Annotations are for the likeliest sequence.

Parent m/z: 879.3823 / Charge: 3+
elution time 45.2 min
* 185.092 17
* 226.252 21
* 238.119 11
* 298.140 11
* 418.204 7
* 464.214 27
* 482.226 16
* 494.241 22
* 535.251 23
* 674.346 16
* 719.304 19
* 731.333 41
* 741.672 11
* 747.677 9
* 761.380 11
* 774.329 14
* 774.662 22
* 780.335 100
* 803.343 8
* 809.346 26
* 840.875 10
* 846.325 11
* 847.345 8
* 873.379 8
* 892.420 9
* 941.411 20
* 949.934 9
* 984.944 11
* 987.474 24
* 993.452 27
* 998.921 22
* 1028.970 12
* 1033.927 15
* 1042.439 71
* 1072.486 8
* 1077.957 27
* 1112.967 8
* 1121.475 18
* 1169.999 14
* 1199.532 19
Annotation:
int(SP): 185.09
b3: 298.14
y3: 418.20
b5-H2O: 464.21
b5: 482.23
b6-H2O: 535.25
y12++: 719.30
y6: 731.33
y21+++: 780.34
y22+++: 809.35
y14++: 840.88
prec-H2O+++: 873.38
y16-H3PO4++: 892.42
y16++: 941.41
y17-H3PO4++: 949.93
y18-H3PO4++: 993.45
y17++: 998.92
y19-H3PO4++: 1028.97
y18-NH3++: 1033.93
y18++: 1042.44
y20-H3PO4++: 1072.49
y19++: 1077.96
y20-NH3++: 1112.97
y20++: 1121.48
y21++: 1170.00
b12: 1199.53
Call: (pyro)-QVSPSASDSNSRPLNQSS(ph)PSEQDR [likely, 75%]; or (pyro)-QVSPSASDSNSRPLNQS(ph)SPSEQDR [long shot, 15%]
The peaks do not settle the modification site.
Protein match: E3 ubiquitin-protein ligase RHF2A (RHF2A, Q9ZT42) | Protein positions: 226-249 | Taxon: Arabidopsis thaliana

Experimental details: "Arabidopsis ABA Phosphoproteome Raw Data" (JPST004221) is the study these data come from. Sample origin: Arabidopsis thaliana. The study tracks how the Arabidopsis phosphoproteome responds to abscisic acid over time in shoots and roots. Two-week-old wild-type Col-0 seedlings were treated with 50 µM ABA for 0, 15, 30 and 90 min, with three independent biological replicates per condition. Sample details: strain: Col-0; genotype: wild type; material: shoot; treatment: abscisic acid (ABA); dose: 50 µM; time: 90 min; extract: phosphopeptide enrichment (HAMMOC). The sample was digested using trypsin. The mass spectrometer used was Q Exactive, with HCD as the fragmentation method.